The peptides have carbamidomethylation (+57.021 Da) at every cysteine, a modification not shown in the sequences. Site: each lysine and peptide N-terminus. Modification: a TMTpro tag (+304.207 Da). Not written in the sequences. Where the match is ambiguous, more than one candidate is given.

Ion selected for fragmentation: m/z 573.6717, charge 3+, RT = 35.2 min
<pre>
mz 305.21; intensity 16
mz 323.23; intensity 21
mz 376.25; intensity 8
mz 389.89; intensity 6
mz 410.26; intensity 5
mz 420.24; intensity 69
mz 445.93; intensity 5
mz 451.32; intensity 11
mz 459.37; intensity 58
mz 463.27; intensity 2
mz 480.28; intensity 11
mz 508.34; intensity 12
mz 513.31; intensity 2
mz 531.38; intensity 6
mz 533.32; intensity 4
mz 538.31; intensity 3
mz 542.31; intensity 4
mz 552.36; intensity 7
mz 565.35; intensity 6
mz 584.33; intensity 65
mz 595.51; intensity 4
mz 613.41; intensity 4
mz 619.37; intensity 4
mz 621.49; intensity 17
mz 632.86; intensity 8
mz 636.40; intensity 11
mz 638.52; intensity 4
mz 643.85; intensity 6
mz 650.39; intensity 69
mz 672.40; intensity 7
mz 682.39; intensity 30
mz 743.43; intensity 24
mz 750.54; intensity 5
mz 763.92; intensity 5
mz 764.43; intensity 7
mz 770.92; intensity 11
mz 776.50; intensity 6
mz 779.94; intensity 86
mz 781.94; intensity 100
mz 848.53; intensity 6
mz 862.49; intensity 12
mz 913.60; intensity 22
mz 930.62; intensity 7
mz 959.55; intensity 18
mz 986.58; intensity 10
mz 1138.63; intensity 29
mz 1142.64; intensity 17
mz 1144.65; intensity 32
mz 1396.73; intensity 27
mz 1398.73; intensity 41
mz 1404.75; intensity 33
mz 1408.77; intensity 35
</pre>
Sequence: DLRAPPEQGK
ID confidence: 0.99
Calculated mass: 1717.9972 Da; Share of listed intensity explained: 27%; Bonds covered: 7 of 9
Ion assignments:
| m/z | ion |
|---|---|
| 305.21 | cleaved tag |
| 420.24 | b1 |
| 451.32 | y1 |
| 480.28 | y6 2+ |
| 508.34 | y2 |
| 533.32 | b2 |
| 542.31 | b7 2+ |
| 619.37 | y3-NH3 |
| 636.40 | y3 |
| 650.39 | y9 2+ |
| 672.40 | b3-NH3 |
| 743.43 | b4-NH3 |
| 862.49 | y5 |
| 959.55 | y6 |

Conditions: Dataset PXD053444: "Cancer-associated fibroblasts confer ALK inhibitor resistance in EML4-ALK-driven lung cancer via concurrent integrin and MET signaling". The sample was taken from Homo sapiens. Conditions of this sample: run type: fraction series; extract: whole proteome (no phospho-enrichment); tmt channels: vehicle (DMSO) or ALK inhibitor (AL1), monoculture or coculture with fibroblasts, 4 replicates each; fraction: 13. Digestion enzyme: trypsin. Acquisition instrument: Q Exactive.